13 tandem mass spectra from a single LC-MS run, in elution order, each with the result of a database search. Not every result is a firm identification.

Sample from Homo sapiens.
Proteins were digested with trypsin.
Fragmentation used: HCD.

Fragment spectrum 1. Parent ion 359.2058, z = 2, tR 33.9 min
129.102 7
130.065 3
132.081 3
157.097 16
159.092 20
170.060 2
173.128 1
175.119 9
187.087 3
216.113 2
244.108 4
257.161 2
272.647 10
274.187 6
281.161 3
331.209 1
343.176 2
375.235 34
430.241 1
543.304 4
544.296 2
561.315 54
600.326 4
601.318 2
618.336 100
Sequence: VGWTVR 99%
Monoisotopic mass: 716.3970 Da
Backbone bonds with an ion: 5 of 5
Species: Homo sapiens
Fragment ions:
ion	m/z
a2	129.10
b2	157.10
immonium W	159.09
y1	175.12
int GW-CO	216.11
int GW	244.11
y2-NH3	257.16
y4-NH3^2+	272.65
y2	274.19
y4^2+	281.16
b3	343.18
y3	375.24
y4-H2O	543.30
y4	561.32
y5-H2O	600.33
y5	618.34

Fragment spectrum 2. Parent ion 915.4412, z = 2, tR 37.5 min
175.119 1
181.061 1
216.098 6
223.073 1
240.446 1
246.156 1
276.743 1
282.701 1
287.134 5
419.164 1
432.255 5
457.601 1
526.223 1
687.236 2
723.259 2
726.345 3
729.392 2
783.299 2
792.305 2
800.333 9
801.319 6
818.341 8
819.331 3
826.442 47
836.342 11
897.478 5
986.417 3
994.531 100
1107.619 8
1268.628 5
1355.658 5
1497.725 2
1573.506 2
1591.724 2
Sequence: SQ(+0.98)ASTSC(+57.02)LPAPPAESVAR 85% or SQASTSC(+57.02)LPAPPAESVAR with an M+1 precursor 5%
The 1 Da shift has two readings: isotope or deamidation.
Monoisotopic mass: 1828.8625 Da
Backbone bonds with an ion: 8 of 17
Species: Homo sapiens
Fragment ions, taking the likeliest candidate:
ion	m/z
y1	175.12
y2	246.16
y4	432.26
b7	723.26
y7	729.39
b8-H2O	818.34
b8-NH3	819.33
y8	826.44
b8	836.34
y9	897.48
b10-H2O	986.42
y10	994.53
y11	1107.62

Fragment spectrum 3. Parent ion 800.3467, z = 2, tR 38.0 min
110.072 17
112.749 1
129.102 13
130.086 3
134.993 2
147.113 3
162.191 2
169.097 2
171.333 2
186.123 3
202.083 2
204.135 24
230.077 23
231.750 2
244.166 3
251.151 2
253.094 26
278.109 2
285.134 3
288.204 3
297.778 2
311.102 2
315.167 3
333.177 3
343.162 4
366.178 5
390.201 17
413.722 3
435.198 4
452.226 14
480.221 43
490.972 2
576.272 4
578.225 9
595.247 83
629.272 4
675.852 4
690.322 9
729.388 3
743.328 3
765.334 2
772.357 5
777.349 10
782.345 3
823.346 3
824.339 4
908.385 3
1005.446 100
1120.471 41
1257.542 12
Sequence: NN(+0.98)LHDPMSGGWGEGK 90% or N(+0.98)NLHDPMSGGWGEGK 10%
The fragments leave the site open.
Monoisotopic mass: 1598.6784 Da
Backbone bonds with an ion: 13 of 14
Species: Homo sapiens
Fragment ions, taking the likeliest candidate:
ion	m/z
immonium H	110.07
y1-H2O	129.10
y1-NH3	130.09
y1	147.11
y2-H2O	186.12
a2	202.08
y2	204.14
b2	230.08
int LH	251.15
int HD	253.09
a3	315.17
y3	333.18
b3	343.16
int N(+0.98)LH	366.18
y4	390.20
a4	452.23
b4	480.22
y5	576.27
b5-NH3	578.23
b5	595.25
y12^2+	629.27
y7	690.32
y14^2+	743.33
y8	777.35
b7	823.35
y9	908.39
y10	1005.45
y11	1120.47
y12	1257.54

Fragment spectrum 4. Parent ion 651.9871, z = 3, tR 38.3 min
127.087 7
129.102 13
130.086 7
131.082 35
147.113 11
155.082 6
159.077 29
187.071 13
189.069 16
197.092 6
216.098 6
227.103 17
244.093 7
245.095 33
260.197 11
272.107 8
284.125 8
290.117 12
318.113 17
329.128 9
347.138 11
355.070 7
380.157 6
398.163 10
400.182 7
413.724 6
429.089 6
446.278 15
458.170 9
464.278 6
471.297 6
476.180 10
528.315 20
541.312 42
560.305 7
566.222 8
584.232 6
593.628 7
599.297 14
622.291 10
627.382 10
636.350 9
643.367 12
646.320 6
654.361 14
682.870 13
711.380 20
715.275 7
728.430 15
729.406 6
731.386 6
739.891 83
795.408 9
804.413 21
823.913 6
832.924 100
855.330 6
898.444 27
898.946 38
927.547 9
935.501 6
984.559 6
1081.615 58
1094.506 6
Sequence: SAMGEGGGPEPGPANAKWLK 99%
Monoisotopic mass: 1952.9414 Da
Backbone bonds with an ion: 13 of 19
Species: Homo sapiens
Fragment ions:
ion	m/z
int GP-CO	127.09
y1-H2O	129.10
y1-NH3	130.09
a2	131.08
y1	147.11
int GP	155.08
b2	159.08
int GE	187.07
int MG	189.07
int PE	227.10
int GEG	244.09
y2	260.20
b3-H2O	272.11
int GPE	284.13
b3	290.12
int MGE	318.11
b4-H2O	329.13
b4	347.14
y3	446.28
b5-H2O	458.17
y8^2+	464.28
b5	476.18
y10^2+	541.31
y18^3+	599.30
y12^2+	654.36
y13^2+	682.87
y14^2+	711.38
y15-NH3^2+	731.39
y15^2+	739.89
y16-H2O^2+	795.41
y16^2+	804.41
y17-H2O^2+	823.91
y17^2+	832.92
b10-H2O	855.33
y18^2+	898.44
y18^2+ isotope	898.95
y8	927.55
y9	984.56
y10	1081.62

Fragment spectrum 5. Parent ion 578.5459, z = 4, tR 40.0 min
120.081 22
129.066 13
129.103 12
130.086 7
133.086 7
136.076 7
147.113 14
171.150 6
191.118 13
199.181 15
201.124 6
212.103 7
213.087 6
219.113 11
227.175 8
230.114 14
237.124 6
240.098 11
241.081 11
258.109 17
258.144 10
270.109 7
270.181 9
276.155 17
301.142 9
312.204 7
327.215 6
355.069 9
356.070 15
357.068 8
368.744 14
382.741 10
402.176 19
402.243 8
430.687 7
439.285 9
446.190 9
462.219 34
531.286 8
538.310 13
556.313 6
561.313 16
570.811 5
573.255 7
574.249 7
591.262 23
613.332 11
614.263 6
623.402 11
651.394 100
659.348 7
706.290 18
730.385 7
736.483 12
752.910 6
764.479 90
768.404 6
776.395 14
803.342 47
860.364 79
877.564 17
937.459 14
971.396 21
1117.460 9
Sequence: GLRGPGLIISTQEQGPDEGEEK with an M+1 precursor 90%
Monoisotopic mass: 2309.1499 Da
Backbone bonds with an ion: 13 of 21
Species: Homo sapiens
Fragment ions:
ion	m/z
y1-H2O	129.10
y1-NH3	130.09
y1	147.11
int LI-CO	199.18
int IS	201.12
int GPG	212.10
int PD	213.09
int LI	227.18
int TQ	230.11
int QE-H2O	240.10
int QE	258.11
y2-H2O	258.14
int GPD	270.11
y2	276.16
b3	327.22
b8^2+	382.74
y7^2+	402.18
y8^2+	430.69
b9^2+	439.29
int STQE	446.19
y4	462.22
b6	538.31
y5-H2O	573.26
y5	591.26
y11-H2O^2+	614.26
a7	623.40
b7	651.39
y6	706.29
a8	736.48
b8	764.48
y7	803.34
y8	860.36
b9	877.56
y9-NH3	971.40
y10	1117.46

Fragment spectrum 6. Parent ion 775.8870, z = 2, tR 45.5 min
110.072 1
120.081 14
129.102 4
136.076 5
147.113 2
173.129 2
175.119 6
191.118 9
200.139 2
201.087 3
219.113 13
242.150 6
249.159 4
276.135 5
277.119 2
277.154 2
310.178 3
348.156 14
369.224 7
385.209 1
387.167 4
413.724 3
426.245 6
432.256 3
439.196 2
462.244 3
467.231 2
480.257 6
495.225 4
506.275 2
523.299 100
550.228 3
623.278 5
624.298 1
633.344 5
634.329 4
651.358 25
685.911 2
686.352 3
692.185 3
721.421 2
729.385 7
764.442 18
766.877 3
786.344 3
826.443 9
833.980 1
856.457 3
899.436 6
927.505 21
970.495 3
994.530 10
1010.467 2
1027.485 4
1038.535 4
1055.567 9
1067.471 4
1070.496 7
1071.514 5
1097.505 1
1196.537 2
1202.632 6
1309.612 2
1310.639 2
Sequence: FAEFQYLQPGPPR with an M+1 precursor 90%
Monoisotopic mass: 1548.7725 Da
Backbone bonds with an ion: 10 of 12
Species: Homo sapiens
Fragment ions:
ion	m/z
immonium F	120.08
immonium Y	136.08
y1	175.12
a2	191.12
int AE	201.09
b2	219.11
int LQ	242.15
int YL-CO	249.16
int FQ	276.14
int EF	277.12
int YL	277.15
b3	348.16
y3	369.22
y4	426.25
int FQY	439.20
a4	467.23
b4	495.23
y5-NH3	506.28
y5	523.30
b5	623.28
y6-NH3	634.33
y6	651.36
y7	764.44
p-NH3^2+	766.88
b6	786.34
b7	899.44
y8	927.51
b8-NH3	1010.47
b8	1027.49
y9-NH3	1038.54
y9	1055.57
y10	1202.63

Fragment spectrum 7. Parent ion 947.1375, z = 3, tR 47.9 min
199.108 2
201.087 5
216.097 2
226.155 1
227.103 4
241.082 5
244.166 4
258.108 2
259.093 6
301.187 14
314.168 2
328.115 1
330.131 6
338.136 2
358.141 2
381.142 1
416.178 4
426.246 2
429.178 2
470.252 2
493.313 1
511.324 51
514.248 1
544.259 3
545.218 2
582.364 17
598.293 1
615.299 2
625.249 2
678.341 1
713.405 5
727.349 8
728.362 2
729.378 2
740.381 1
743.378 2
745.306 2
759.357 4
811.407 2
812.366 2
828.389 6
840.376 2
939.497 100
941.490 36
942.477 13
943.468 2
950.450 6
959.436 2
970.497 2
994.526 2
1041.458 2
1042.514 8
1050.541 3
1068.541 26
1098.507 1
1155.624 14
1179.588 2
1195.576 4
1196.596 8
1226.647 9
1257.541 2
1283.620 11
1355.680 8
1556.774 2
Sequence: DQNRNVTLTLAEEASQEPEMAPLGPK with an M+1 precursor 90%
Monoisotopic mass: 2837.3865 Da
Backbone bonds with an ion: 17 of 25
Species: Homo sapiens
Fragment ions:
ion	m/z
int EP-CO	199.11
int AE	201.09
a2	216.10
y2-H2O	226.16
int EP	227.10
int EE-H2O	241.08
y2	244.17
int QE	258.11
int EE	259.09
y3	301.19
int LAE	314.17
int AEE	330.13
b3	358.14
int EASQ	416.18
int PEMA	429.18
y9^2+	470.25
y5	511.32
y6	582.36
b12^2+	678.34
y7	713.41
b6	727.35
b7	828.39
y9	939.50
b8	941.49
b17^2+	950.45
b9	1042.51
y10-H2O	1050.54
y10	1068.54
b10	1155.62
y11-NH3	1179.59
y11	1196.60
b11	1226.65
y12	1283.62
b12	1355.68

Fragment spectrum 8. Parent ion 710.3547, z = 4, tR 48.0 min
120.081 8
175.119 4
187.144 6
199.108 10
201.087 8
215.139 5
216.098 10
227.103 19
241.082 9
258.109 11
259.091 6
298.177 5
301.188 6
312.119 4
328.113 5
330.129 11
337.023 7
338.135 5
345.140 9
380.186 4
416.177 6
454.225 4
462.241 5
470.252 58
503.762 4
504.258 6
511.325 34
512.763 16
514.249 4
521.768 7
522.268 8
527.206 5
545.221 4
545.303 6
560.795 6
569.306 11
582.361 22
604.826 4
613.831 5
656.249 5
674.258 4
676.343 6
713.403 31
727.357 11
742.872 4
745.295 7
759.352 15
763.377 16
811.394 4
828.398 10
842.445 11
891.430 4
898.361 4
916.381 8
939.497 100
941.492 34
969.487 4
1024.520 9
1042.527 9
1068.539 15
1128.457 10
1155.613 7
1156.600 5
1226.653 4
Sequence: DQNRNVTLTLAEEASQEPEMAPLGPK 99%
Monoisotopic mass: 2837.3865 Da
Backbone bonds with an ion: 12 of 25
Species: Homo sapiens
Fragment ions:
ion	m/z
int TL-CO	187.14
int EP-CO	199.11
int AE	201.09
int TL	215.14
a2	216.10
int EP	227.10
int EE-H2O	241.08
int QE	258.11
int EE	259.09
y3	301.19
int AEE-H2O	312.12
int AEE	330.13
int SQE	345.14
int EASQ	416.18
b8-H2O^2+	462.24
y9^2+	470.25
y5	511.33
b9-H2O^2+	512.76
b9^2+	521.77
b9^2+ isotope	522.27
b10-H2O^2+	569.31
y6	582.36
b11-H2O^2+	604.83
b11^2+	613.83
y7	713.40
b13^2+	742.87
b7	828.40
y8	842.45
y9	939.50
b9-H2O	1024.52
b9	1042.53
y10	1068.54
b10	1155.61
b11	1226.65

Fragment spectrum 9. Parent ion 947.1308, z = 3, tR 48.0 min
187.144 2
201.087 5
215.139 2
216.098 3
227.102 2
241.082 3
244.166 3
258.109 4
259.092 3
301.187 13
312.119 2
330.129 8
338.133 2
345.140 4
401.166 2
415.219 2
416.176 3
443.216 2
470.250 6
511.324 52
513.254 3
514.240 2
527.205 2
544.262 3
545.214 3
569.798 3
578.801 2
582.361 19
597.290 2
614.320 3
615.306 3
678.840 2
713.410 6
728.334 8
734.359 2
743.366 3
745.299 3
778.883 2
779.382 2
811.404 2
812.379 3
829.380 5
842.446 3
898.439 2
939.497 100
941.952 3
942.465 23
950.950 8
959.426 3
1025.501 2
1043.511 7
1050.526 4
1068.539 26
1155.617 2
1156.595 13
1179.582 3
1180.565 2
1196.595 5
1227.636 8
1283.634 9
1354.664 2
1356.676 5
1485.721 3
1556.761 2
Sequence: DQNRN(+0.98)VTLTLAEEASQEPEMAPLGPK 75% or DQN(+0.98)RNVTLTLAEEASQEPEMAPLGPK 15% or DQ(+0.98)NRNVTLTLAEEASQEPEMAPLGPK 10%
The fragments leave the site open.
Species: Homo sapiens
Fragment ions, taking the likeliest candidate:
ion	m/z
int TL-CO	187.14
int AE	201.09
int TL	215.14
a2	216.10
int EP	227.10
int EE-H2O	241.08
y2	244.17
int QE	258.11
int EE	259.09
y3	301.19
int AEE-H2O	312.12
int AEE	330.13
int SQE	345.14
int AEEA	401.17
int TLAE	415.22
int EASQ	416.18
int LAEE	443.22
y9^2+	470.25
y5	511.32
b9-H2O^2+	513.25
b4	514.24
b10-H2O^2+	569.80
b10^2+	578.80
y6	582.36
b11^2+	614.32
b12^2+	678.84
b6	728.33
b13-H2O^2+	734.36
b13^2+	743.37
b14^2+	778.88
b14^2+ isotope	779.38
b7	829.38
y8	842.45
y9	939.50
b17-H2O^2+	941.95
b8	942.47
b17^2+	950.95
b9-H2O	1025.50
b9	1043.51
y10-H2O	1050.53
y10	1068.54
b10	1156.60
y11-NH3	1179.58
y11	1196.60
b11	1227.64
y12	1283.63
y13	1354.66
b12	1356.68
b13	1485.72
b14	1556.76

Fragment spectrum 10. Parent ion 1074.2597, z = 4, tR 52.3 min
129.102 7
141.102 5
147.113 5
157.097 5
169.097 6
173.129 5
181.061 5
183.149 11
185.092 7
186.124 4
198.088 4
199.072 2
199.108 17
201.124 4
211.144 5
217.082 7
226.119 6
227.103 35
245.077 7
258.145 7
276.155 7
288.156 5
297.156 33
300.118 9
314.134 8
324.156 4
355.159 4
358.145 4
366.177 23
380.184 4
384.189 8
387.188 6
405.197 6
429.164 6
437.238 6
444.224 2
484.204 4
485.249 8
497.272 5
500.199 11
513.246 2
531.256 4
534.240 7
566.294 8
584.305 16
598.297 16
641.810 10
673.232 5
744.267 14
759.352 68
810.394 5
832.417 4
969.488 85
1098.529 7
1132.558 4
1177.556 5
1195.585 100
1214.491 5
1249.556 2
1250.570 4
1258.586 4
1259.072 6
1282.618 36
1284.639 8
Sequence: DEPSDEAPMELGLKEPEEGTLTFPAQSLSPEPLPQEEEK 90%
Monoisotopic mass: 4293.0046 Da
Backbone bonds with an ion: 14 of 38
Species: Homo sapiens
Fragment ions:
ion	m/z
y1-H2O	129.10
int AP-CO	141.10
y1	147.11
int PS-CO	157.10
int AP	169.10
int SL-CO	173.13
int PL-CO	183.15
int PS	185.09
int EP-CO	199.11
int SL	201.12
int PL	211.14
a2	217.08
int PQ	226.12
int EP	227.10
b2	245.08
y2-H2O	258.15
y2	276.16
int SLS	288.16
int PAQ	297.16
int PSD	300.12
a3	314.13
int PEP	324.16
int PQE	355.16
int PME	358.15
y6^2+	380.18
int PAQS	384.19
y3-H2O	387.19
y3	405.20
b4	429.16
int PEPL	437.24
int FPAQ	444.22
int PQEE	484.20
y8^2+	485.25
int PAQSL	497.27
int PSDEA	500.20
y4	534.24
int PAQSLS	584.31
y10^2+	598.30
y11^2+	641.81
b6	673.23
b7	744.27
y6	759.35
y15-H2O^2+	832.42
y8	969.49
y9	1098.53
y10	1195.59
b11	1214.49
b23-H2O^2+	1249.56
y11	1282.62

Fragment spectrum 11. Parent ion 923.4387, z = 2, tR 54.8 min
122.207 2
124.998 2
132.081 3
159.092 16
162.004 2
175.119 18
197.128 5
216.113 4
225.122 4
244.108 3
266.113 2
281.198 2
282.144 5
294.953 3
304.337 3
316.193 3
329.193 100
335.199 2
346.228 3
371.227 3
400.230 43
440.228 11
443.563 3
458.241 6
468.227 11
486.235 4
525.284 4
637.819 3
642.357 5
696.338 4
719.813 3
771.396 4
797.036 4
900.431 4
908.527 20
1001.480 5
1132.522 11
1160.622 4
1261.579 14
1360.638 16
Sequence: (+42.01)-SLGWVEMTEEELAPGR 99%
Monoisotopic mass: 1844.8615 Da
Backbone bonds with an ion: 10 of 15
Species: Homo sapiens
Fragment ions:
ion	m/z
immonium W	159.09
y1	175.12
int GW-CO	216.11
b2-H2O	225.12
int GW	244.11
b3-H2O	282.14
y3	329.19
y4	400.23
a4	458.24
b4-H2O	468.23
b4	486.24
y6	642.36
b6-H2O	696.34
y7	771.40
y8	900.43
y9	1001.48
y10	1132.52
y11	1261.58
y12	1360.64

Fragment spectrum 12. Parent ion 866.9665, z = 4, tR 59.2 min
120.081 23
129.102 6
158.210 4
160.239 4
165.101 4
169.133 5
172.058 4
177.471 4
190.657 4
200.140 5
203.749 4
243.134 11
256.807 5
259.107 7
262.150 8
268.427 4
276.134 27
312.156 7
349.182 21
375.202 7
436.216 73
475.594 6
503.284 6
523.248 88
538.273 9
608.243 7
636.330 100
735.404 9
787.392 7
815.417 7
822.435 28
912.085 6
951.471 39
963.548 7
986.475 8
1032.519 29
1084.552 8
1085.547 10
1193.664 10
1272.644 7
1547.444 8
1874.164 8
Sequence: FQVYYLGNVPVAKPVGVDVINGALESVLSSSSR 90%
Monoisotopic mass: 3463.8351 Da
Backbone bonds with an ion: 12 of 32
Species: Homo sapiens
Fragment ions:
ion	m/z
immonium F	120.08
int AK	200.14
int LE	243.13
b2-NH3	259.11
y2	262.15
b2	276.13
y3	349.18
b3	375.20
y4	436.22
y5	523.25
b4	538.27
y6	636.33
y7	735.40
y8	822.44
y9	951.47
b9	1084.55
b9 isotope	1085.55

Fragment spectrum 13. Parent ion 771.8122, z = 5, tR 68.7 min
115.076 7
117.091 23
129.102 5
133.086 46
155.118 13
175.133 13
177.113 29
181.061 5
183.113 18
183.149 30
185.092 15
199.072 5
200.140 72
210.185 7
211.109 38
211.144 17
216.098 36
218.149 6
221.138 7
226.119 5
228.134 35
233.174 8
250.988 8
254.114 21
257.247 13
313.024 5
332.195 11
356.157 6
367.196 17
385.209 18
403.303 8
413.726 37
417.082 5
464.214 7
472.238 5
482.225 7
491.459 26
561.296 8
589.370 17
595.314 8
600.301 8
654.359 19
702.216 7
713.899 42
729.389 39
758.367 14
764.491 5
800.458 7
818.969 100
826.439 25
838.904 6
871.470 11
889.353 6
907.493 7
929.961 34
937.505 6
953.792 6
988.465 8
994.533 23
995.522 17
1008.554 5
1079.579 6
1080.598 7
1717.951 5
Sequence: (+43.01)-SVPSSLSQSAINANSHGGPALSLPLPLHAAHNQLLNAK 60% or another sequence or form 40%
Fragment ions:
ion	m/z
y1-H2O	129.10
y2-H2O	200.14
y2	218.15
y3	332.20
y13^2+	713.90
y7	800.46
y15^2+	818.97
y8	937.51
y9	1008.55
y10	1079.58